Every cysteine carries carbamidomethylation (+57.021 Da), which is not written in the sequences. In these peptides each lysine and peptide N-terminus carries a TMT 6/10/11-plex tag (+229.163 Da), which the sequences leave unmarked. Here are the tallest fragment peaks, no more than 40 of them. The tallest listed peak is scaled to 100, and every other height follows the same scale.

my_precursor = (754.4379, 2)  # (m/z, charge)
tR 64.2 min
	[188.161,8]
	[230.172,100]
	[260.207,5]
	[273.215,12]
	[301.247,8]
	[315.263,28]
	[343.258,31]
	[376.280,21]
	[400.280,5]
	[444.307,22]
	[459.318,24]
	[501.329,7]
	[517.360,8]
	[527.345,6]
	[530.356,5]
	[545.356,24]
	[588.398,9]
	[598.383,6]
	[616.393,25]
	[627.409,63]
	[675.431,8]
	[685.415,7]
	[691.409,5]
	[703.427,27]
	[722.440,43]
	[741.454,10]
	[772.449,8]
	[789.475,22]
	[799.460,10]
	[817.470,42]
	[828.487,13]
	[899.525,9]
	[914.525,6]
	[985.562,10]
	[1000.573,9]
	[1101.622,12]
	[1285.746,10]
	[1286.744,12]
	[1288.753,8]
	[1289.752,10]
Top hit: LTTASNPAM[Oxidation]K
Confidence: almost certain
Mods: oxidation on M9 | Molecular formula: C59[13C]8H116N14[15N]2O20S | Theoretical neutral mass: 1506.8482 Da | Intensity explained: 87% | Backbone bonds with an ion: 9 of 9 | Protein: 60 kDa inner membrane insertion protein (Dhaf_4959, B8G0L5) | Protein's organism: Desulfitobacterium hafniense | Residues whose order the peaks leave open: none
Fragment ions: 230.172 whole tag | 627.409 y4-CH4SO+ | 722.440 p-CH4SO++ | 817.470 b6+ | 343.258 b1+ | 315.263 a1+ | 703.427 b5+ | 616.393 b4+ | 545.356 b3+ | 459.318 y2-CH4SO+ | 789.475 a6+ | 444.307 b2+ | 376.280 y1+ | 828.487 y6-CH4SO+ | 1101.622 y9-CH4SO+ | 799.460 b6-H2O+ | 985.562 b8+ | 741.454 y5-CH4SO+ | 1000.573 y8-CH4SO+ | 899.525 y7-CH4SO+ | 588.398 a4+ | 517.360 a3+ | 675.431 a5+ | 685.415 b5-H2O+ | 527.345 b3-H2O+ | 914.525 b7+ | 598.383 b4-H2O+ | 530.356 y3-CH4SO+ | 691.409 y4+

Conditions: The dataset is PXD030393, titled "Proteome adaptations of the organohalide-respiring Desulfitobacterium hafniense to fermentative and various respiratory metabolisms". The material is from Desulfitobacterium hafniense DCB-2. The sample: strain: DCB-2; material: cells; extract: OFF-Gel peptide fraction; fraction: 12. The proteins were cleaved with trypsin. Precursors were fragmented using HCD; instrument: Orbitrap Fusion Lumos.